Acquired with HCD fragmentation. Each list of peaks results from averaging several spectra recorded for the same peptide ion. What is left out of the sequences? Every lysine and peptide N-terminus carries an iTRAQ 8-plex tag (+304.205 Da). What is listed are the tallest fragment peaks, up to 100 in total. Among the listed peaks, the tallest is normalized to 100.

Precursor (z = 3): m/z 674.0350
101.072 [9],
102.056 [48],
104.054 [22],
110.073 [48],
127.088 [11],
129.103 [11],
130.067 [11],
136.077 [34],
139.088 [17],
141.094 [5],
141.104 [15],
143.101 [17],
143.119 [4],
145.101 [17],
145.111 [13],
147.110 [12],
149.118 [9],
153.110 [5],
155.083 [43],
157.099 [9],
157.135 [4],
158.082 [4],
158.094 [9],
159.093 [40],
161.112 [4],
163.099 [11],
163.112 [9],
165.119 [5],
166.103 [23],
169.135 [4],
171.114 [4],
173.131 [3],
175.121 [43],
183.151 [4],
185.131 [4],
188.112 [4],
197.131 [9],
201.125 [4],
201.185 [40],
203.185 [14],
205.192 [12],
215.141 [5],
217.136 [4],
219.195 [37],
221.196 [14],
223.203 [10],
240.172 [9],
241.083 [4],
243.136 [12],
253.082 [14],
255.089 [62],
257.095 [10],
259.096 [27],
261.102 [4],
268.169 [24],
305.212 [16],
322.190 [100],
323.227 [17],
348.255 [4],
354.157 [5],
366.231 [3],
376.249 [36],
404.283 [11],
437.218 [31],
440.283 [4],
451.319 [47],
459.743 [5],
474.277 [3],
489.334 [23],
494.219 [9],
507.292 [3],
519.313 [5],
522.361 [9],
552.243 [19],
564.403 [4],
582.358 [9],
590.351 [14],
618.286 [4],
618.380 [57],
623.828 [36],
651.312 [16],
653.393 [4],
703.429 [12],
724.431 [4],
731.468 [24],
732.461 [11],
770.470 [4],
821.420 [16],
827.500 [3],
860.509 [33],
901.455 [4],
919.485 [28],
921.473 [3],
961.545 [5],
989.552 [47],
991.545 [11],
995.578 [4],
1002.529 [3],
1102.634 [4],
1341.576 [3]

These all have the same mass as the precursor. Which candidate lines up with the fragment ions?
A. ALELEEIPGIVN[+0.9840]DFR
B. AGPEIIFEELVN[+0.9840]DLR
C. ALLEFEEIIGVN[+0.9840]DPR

(A)
Matched b and y ions per candidate: 14 for A, 2 for B and 4 for C.

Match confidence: 99%
Marked peaks: imm(E) = 102.06; y1-NH3+ = 158.09; y1+ = 175.12; internal-IPG = 268.17; tag ion = 305.21; y2+ = 322.19; a1+ = 348.26; b1+ = 376.25; y3+ = 437.22; y8++ = 459.74; b2+ = 489.33; y4+ = 552.24; b3+ = 618.38; y5+ = 651.31; b4+ = 731.47; b4+ iso1 = 732.46; y7+ = 821.42; b5+ = 860.51; y8-NH3+ = 901.46; a6+ = 961.55; b6+ = 989.55; b7+ = 1102.63